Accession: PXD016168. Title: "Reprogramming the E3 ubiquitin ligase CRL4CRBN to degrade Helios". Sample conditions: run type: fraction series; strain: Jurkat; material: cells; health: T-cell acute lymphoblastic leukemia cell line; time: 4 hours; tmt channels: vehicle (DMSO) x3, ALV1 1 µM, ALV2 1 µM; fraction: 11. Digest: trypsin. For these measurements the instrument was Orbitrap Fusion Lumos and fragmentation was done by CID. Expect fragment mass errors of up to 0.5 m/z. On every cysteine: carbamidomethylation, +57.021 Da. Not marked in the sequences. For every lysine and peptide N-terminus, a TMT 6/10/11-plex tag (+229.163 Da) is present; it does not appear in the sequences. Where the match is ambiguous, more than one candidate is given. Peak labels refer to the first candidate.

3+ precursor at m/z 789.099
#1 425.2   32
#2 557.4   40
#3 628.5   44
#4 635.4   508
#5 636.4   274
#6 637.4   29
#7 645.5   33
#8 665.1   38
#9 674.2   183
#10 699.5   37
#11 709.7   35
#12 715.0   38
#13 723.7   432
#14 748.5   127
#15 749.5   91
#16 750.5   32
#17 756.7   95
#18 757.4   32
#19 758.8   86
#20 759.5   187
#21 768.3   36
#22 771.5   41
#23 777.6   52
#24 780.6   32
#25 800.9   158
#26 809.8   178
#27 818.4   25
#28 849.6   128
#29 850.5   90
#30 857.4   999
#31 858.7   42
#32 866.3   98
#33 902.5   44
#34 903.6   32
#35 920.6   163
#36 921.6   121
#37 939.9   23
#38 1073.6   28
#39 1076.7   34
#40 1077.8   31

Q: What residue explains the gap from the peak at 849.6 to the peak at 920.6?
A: The observed gap, 71.0, agrees with the residue mass of alanine (A), 71.0.

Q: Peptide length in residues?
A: Residue count: 21.

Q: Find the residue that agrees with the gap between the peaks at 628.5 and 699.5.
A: The match is alanine (A): gap 71.0, residue mass 71.0.

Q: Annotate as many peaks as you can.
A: b16-H2O++ or b7+ 857.4 | y5+ 635.4 | b13++ 723.7 | y5+ M+1 636.4 | b12++ 674.2 | b15++ 809.8 | y8+ 920.6 | y7+ 849.6 | y6+ 748.5 | y8+ M+1 921.6 | b16++ 866.3 | y7+ M+1 850.5 | b14++ 758.8 | b4+ 628.5 | y8-H2O+ 902.5 | b3+ 557.4 | b5+ 699.5 | y10+ 1076.7 | b11++ 645.5 | y3+ 425.2 | b9+ 1073.6

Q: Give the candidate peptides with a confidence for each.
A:
1. TLLAAGTTDSEGVATLPLSYR (firm, 99%)

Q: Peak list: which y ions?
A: y3, y5, y6, y7, y8 and y10.

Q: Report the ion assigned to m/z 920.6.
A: Identity of m/z 920.6: y8+ - the last 8 residues (ATLPLSYR), charge 1+.

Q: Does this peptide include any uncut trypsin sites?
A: There are none.

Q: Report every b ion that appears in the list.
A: b3, b4, b5, b9, b11, b12, b13, b14, b15 and b16.